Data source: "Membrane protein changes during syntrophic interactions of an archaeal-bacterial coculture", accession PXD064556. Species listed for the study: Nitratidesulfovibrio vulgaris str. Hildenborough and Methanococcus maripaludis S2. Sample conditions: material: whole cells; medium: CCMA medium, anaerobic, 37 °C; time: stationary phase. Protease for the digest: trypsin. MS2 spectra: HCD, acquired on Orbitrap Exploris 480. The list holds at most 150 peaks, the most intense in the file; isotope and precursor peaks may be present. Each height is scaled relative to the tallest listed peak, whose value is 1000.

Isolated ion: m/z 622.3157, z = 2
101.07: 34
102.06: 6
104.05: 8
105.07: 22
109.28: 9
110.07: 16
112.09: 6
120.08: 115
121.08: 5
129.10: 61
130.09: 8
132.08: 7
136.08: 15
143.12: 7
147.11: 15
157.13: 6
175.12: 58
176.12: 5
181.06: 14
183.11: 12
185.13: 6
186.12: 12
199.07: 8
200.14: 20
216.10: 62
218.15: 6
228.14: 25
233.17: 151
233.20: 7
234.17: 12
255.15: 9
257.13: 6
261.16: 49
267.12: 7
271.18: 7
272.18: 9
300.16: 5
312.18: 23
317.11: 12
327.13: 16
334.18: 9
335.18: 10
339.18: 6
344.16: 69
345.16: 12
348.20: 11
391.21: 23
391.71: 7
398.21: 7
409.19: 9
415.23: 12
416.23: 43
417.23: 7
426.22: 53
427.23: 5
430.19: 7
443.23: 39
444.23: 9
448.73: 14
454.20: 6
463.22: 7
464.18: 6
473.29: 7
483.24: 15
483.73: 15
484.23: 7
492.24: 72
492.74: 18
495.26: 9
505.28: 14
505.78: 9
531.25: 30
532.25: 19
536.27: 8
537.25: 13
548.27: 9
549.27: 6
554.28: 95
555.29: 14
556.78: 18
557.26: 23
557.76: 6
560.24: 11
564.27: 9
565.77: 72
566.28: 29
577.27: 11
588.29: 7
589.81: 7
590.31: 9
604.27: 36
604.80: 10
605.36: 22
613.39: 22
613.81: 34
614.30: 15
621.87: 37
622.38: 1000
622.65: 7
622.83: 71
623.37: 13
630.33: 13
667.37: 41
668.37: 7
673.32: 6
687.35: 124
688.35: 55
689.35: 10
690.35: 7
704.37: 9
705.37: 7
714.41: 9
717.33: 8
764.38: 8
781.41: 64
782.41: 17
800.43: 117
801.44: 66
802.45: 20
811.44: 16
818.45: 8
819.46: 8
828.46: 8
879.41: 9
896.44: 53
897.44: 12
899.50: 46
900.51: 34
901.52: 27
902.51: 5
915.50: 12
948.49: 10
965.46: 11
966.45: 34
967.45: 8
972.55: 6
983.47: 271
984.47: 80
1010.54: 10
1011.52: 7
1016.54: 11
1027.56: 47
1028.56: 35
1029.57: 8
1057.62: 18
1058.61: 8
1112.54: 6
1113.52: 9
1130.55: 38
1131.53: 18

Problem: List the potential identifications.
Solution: LFSDNIQNHR
How sure: almost certain

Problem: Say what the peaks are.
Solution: imm Q at 101.07; imm H at 110.07; imm R-NH3 at 112.09; imm F at 120.08; imm F M+1 at 121.08; y1 at 175.12; y1 M+1 at 176.12; int NI-CO at 200.14; int NI at 228.14; a2 at 233.17; a2 M+1 at 234.17; b2 at 261.16; y2 at 312.18; int SDN at 317.11; b3 at 348.20; y6(2+) at 391.21; y6(2+) M+1 at 391.71; y3-NH3 at 409.19; y3 at 426.22; y3 M+1 at 427.23; y7(2+) at 448.73; b4 at 463.22; int FSDN at 464.18; y8-H2O(2+) at 483.24; y8-NH3(2+) at 483.73; y8-NH3(2+) M+1 at 484.23; y8(2+) at 492.24; y8(2+) M+1 at 492.74; y4-H2O at 536.27; y4-NH3 at 537.25; a5 at 549.27; y4 at 554.28; y4 M+1 at 555.29; y9-NH3(2+) at 557.26; y9-NH3(2+) M+1 at 557.76; b5-NH3 at 560.24; y9(2+) at 565.77; y9(2+) M+1 at 566.28; b5 at 577.27; prec-NH3(2+) at 613.81; y5 at 667.37; y5 M+1 at 668.37; b6-NH3 at 673.32; y6-NH3 at 764.38; y6 at 781.41; y6 M+1 at 782.41; y7-NH3 at 879.41; y7 at 896.44; y7 M+1 at 897.44; y8-H2O at 965.46; y8-NH3 at 966.45; y8-NH3 M+1 at 967.45; y8 at 983.47; y8 M+1 at 984.47; y9-NH3 at 1113.52; y9 at 1130.55
Likely interfering peptide: SQQVIGVDGSPR (2+), giving b2 at 216.10; b3 at 344.16; y4 at 416.23; b4 at 443.23; y5 at 531.25; y6 at 630.33; y7 at 687.35; y8 at 800.43; y9 at 899.50; y10 at 1027.56